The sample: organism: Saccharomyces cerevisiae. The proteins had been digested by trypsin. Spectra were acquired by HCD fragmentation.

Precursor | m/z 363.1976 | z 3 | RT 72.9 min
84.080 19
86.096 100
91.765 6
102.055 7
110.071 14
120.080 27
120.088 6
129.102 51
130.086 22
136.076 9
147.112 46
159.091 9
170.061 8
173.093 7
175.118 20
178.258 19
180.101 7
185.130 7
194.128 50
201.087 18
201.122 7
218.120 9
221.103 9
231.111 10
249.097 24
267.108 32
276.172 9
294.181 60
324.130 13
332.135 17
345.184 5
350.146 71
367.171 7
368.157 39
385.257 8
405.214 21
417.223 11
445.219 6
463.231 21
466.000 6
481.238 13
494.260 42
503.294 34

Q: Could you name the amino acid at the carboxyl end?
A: K, lysine.

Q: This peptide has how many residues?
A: Length: 9 residues.

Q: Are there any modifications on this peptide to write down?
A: No, none.

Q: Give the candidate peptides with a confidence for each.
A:
#1 EHTIIAEFK - 0.99

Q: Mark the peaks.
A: {"84.080": "K-17 immonium", "86.096": "L/I immonium", "102.055": "a1", "110.071": "H immonium", "120.080": "F immonium", "129.102": "y1-18", "130.086": "y1-17", "147.112": "y1", "173.093": "internal AE-28", "185.130": "internal IA", "201.087": "internal AE", "249.097": "b2-18", "267.108": "b2", "276.172": "y2-18", "294.181": "y2", "350.146": "b3-18", "368.157": "b3", "405.214": "y3-18", "463.231": "b4-18", "481.238": "b4", "494.260": "y4"}

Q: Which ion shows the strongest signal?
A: What appears at m/z 86.096 is L/I immonium, namely the immonium ion of leucine or isoleucine.